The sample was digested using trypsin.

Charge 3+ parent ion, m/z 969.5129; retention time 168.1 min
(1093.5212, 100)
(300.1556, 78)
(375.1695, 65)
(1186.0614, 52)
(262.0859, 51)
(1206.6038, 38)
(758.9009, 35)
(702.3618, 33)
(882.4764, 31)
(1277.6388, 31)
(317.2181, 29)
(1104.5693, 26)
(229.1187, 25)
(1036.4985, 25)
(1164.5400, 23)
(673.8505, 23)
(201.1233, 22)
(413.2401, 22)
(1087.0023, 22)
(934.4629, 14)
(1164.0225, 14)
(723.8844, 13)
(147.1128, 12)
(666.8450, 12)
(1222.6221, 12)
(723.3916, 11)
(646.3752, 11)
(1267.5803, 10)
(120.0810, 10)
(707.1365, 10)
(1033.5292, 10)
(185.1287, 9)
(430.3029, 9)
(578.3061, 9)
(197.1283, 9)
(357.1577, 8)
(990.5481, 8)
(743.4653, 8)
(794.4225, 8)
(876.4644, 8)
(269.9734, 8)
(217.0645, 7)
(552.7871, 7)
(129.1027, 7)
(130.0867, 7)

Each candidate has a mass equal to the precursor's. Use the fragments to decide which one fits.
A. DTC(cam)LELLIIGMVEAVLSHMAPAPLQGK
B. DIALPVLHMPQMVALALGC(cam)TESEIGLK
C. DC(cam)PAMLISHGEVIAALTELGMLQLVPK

Chosen: B (DIALPVLHMPQMVALALGC(cam)TESEIGLK). The matched b and y ions number 1 for A, 16 for B and 1 for C.

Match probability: 0.99
Fragment annotation:
| m/z | ion |
|---|---|
| 147.11 | y(1) |
| 317.22 | y(3) |
| 430.30 | y(4) |
| 646.38 | y(6) |
| 876.46 | y(8) |
| 1036.50 | y(9) |
| 1093.52 | y(10) |
| 1206.60 | y(11) |
| 1277.64 | y(12) |
| 229.12 | b(2) |
| 300.16 | b(3) |
| 413.24 | b(4) |
| 990.55 | b(9) |
| 673.85 | b(12)(2+) |
| 723.39 | b(13)(2+) |
| 758.90 | b(14)(2+) |
| 129.10 | y(1)-18 |
| 130.09 | y(1)-17 |
| 201.12 | a(2) |
| 185.13 | internal-IA |
| 197.13 | internal-PV |
| 262.09 | internal-C(cam)T |
| 357.16 | internal-MPQ |